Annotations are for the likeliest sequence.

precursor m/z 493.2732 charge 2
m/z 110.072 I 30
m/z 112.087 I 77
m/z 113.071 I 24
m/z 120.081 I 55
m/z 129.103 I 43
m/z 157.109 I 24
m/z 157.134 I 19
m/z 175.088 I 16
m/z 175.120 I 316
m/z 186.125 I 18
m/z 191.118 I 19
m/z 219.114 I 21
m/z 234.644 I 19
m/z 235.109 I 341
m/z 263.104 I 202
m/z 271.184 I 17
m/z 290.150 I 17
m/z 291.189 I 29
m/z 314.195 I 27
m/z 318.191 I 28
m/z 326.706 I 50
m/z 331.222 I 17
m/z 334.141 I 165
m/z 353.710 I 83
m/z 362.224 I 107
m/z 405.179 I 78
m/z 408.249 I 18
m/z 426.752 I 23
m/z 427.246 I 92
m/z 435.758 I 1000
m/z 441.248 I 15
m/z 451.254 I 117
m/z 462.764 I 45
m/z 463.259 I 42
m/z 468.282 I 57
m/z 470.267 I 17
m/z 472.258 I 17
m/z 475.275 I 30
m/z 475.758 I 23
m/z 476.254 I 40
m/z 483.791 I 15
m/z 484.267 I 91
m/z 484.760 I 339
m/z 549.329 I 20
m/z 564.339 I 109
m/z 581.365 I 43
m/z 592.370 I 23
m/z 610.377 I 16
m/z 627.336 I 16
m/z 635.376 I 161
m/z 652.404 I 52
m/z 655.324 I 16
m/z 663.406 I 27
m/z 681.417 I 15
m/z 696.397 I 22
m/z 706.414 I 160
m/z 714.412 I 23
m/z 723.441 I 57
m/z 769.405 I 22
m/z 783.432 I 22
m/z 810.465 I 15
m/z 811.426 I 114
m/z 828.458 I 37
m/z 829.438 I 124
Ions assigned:
  110.07 imm. H
  112.09 imm. R-NH3
  120.08 imm. F
  157.11 y1-H2O
  175.12 y1
  191.12 int(FA-CO)
  219.11 int(FA)
  235.11 a2
  263.10 b2
  290.15 int(FAA)
  291.19 y4++
  314.20 y2-NH3
  318.19 y5-NH3++
  326.71 y5++
  331.22 y2
  334.14 b3
  353.71 y6-NH3++
  362.22 y6++
  405.18 b4
  427.25 y7-NH3++
  435.76 y7++
  451.25 y3-NH3
  468.28 y3
  484.27 prec-H2O++
  484.76 prec-NH3++
  564.34 y4-NH3
  581.37 y4
  635.38 y5-NH3
  652.40 y5
  655.32 b6
  706.41 y6-NH3
  723.44 y6
  783.43 a7
  811.43 b7
Match: DFAALHRR (high)
Elemental formula: C43H68N16O11
Theoretical neutral mass: 984.5253 Da
Cleavages seen: 7 of 7
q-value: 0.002

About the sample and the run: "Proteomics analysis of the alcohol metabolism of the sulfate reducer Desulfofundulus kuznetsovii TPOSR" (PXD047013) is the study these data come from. The sample was sourced from Desulfofundulus sp. TPOSR. The sample: strain: TPOSR (DSM 110707); genome: GCF_011393055.1; material: cells; treatment: lactate (20 mM) as electron donor; time: mid-exponential phase. For digestion, trypsin was used. Fragment spectra were generated by HCD and measured on Orbitrap Exploris 480.